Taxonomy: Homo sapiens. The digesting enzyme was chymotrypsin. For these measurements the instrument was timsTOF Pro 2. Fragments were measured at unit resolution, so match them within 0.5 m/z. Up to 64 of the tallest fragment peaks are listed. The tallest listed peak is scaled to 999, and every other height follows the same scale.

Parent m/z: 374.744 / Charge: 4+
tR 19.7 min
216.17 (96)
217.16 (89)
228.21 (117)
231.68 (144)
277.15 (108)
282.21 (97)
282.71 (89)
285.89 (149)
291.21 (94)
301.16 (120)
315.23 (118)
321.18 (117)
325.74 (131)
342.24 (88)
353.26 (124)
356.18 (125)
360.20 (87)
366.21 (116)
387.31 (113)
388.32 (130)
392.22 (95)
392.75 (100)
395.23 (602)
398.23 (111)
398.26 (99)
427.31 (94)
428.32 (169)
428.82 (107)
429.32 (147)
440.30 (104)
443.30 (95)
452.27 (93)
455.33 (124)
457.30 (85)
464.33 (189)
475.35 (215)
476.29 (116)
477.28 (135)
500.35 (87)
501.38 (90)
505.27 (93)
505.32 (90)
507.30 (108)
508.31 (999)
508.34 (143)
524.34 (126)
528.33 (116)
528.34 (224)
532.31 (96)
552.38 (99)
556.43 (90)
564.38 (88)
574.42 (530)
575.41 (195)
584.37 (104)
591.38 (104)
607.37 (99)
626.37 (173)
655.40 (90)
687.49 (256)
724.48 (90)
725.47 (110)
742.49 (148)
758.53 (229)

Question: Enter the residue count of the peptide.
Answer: 14 residues long.

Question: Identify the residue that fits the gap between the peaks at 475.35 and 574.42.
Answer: Between the peaks lies a gap of 99.07, matching valine (V), for which the residue mass is 99.07.

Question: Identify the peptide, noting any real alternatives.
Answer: INKTIAPALVSKKL (prob. 0.99)

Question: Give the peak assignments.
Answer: 228.21 b_2, 285.89 b_5++ or y_8+++, 356.18 b_3, 388.32 y_3, 428.32 y_8++, 440.30 b_4-NH3, 457.30 b_4, 475.35 y_4, 552.38 b_5-H2O, 556.43 y_5-H2O, 574.42 y_5, 575.41 y_5 13C, 687.49 y_6, 758.53 y_7

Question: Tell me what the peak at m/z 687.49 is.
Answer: m/z 687.49 is due to y_6, that is, the last 6 residues (LVSKKL), charge 1+.

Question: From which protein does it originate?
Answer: Alpha-enolase (ENO1, P06733), residues 69 to 82.